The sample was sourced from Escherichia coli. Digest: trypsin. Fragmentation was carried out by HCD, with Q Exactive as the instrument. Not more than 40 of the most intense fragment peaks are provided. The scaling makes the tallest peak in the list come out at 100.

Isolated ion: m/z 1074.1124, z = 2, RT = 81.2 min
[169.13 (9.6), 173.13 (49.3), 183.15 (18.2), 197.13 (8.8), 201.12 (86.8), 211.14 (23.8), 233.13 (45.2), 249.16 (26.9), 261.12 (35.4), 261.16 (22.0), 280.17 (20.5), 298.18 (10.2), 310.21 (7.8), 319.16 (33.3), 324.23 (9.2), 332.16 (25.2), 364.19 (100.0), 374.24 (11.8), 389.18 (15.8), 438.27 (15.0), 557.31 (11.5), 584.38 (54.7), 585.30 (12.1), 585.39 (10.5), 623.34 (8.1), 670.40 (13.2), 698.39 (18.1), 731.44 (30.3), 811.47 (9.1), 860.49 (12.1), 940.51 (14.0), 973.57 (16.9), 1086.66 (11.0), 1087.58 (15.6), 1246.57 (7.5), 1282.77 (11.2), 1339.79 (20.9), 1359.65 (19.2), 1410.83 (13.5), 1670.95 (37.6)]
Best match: SLYIPYAGPVLLEFPLLNK, firm, 99%
Mods: none
Chemical formula: C106H163N21O26
Calculated monoisotopic mass: 2146.2078 Da
Precursor error: +1.1 ppm
Matched intensity: 77%
Protein: NAD-dependent malic enzyme (maeA, Q8XAS9)
Protein positions: 10-28
Organism: Escherichia coli
Measured neutral mass: 2146.210 Da
Fragment assignments: y2 = 261.16, y3 = 374.24, y5 = 584.38, y6 = 731.44, y7 = 860.49, y8 = 973.57, y9 = 1086.66, y11 = 1282.77, y12 = 1339.79, y12 2+ = 670.40, y13 = 1410.83, y15 = 1670.95, b2 = 201.12, b3 = 364.19, a2 = 173.13, internal PV-CO = 169.13, internal IP-CO = 183.15, internal PV = 197.13, internal IP = 211.14, internal PY-CO = 233.13, internal PY = 261.12, internal PVL = 310.21, internal PLL = 324.23, internal PYA = 332.16, internal PYAG = 389.18, internal PLLN = 438.27